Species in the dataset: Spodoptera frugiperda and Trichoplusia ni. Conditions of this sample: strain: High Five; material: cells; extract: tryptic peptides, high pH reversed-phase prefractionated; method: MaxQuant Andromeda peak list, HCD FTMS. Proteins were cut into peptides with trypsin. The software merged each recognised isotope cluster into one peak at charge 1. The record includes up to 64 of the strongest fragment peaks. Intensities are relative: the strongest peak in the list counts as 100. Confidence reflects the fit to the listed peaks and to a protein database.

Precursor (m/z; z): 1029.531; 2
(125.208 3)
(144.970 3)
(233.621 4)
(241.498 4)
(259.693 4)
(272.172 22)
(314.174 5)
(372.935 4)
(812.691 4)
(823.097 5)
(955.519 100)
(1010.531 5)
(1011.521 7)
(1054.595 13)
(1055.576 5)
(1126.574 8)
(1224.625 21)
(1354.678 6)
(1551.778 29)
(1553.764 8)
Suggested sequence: ALEMSSNGTLVPGLSTVEPR, probability 60%
Neutral mass: 2057.047 Da
Assigned peaks: y2 272.172, b3 314.174, y9 955.519, y10 1054.595